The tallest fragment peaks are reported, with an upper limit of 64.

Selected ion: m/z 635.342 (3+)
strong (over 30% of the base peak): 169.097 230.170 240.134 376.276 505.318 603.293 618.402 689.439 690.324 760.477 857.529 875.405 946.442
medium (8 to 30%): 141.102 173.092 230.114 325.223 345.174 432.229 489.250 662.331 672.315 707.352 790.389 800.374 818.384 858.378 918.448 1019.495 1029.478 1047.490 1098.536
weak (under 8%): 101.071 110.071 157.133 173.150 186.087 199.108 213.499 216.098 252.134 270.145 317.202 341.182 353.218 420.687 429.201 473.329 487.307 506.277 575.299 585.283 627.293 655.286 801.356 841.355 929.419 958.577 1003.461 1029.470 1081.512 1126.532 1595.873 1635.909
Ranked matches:
#1 (tmt)-SDGNSQGATPAAIEK(tmt) - 99%
Mods: a TMT 6/10/11-plex tag on the N-terminus and a TMT 6/10/11-plex tag on K15
Calculated monoisotopic mass: 1903.0053 Da
Cleavages seen: 14 of 14
Protein match: Collagen alpha-1(VI) chain (COL6A1, P12109)
Position in protein: 943-957
Organism: Homo sapiens
Cleavage: one end was not made by the enzyme
Residues the ladder does not order: none
Peak assignments: Q immonium = 101.07, PA-CO internal = 141.10, PA internal = 169.10, AT internal = 173.09, QG internal = 186.09, TP internal = 199.11, SQ internal = 216.10, GAT internal = 230.11, whole tag = 230.17, PAA internal = 240.13, ATP-H2O internal = 252.13, ATP internal = 270.15, b1+ = 317.20, ATPA internal = 341.18, PAAI internal = 353.22, y1+ = 376.28, b2+ = 432.23, y2-H2O+ = 487.31, b3+ = 489.25, y2+ = 505.32, a4+ = 575.30, b4-H2O+ = 585.28, b4+ = 603.29, y3+ = 618.40, a5+ = 662.33, b5-H2O+ = 672.32, y4+ = 689.44, b5+ = 690.32, y5+ = 760.48, a6+ = 790.39, b6-H2O+ = 800.37, b6-NH3+ = 801.36, b6+ = 818.38, y6+ = 857.53, b7-NH3+ = 858.38, b7+ = 875.41, a8+ = 918.45, b8-NH3+ = 929.42, b8+ = 946.44, y7+ = 958.58, a9+ = 1019.50, b9-H2O+ = 1029.48, b9+ = 1047.49, b10-H2O+ = 1126.53

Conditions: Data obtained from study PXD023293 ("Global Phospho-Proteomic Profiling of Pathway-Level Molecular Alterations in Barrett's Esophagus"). Organism: Homo sapiens. Sample conditions: material: esophageal biopsy; multiplexed: Barrett's esophagus, paired adjacent normal and non-Barrett's control biopsies. Peptides were produced with trypsin as the protease. The instrument used was Q Exactive HF-X. The peak lists were processed by MaxQuant, which moves fragments of known charge to their 1+ m/z.